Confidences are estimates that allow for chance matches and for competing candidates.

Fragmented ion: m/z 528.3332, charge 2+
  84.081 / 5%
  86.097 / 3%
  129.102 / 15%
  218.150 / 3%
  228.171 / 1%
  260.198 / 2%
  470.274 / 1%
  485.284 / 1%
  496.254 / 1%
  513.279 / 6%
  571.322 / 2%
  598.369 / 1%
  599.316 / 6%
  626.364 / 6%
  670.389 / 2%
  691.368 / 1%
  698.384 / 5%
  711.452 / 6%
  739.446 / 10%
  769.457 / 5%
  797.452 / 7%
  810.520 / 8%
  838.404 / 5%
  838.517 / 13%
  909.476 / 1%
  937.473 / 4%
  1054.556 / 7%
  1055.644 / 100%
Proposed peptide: RLNELLVKA
How sure: high, 99%
Error: +1.9 ppm; Bonds covered: 4 of 8; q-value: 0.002; Residues the ladder does not order: R1-E4, K8-A9
Peak annotations: {"y(2)": 218.15, "b(4)": 513.28, "b(5)": 626.36, "b(6)": 739.45, "b(7)": 838.52, "b(4)-NH3": 496.25, "a(4)": 485.28, "a(5)": 598.37, "a(6)": 711.45, "a(7)": 810.52, "immonium K-NH3": 84.08, "immonium L/I": 86.10}

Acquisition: Sample from Homo sapiens. Sample details: run type: fraction series; strain: SK-N-MC expressing HLA-A*02:01; material: cells; health: Ewing sarcoma; treatment: untreated; extract: HLA class I peptides (bb7.2 immunoprecipitation); fraction: 10. The workflow contained no protease digestion step. Source instrument: Orbitrap Fusion.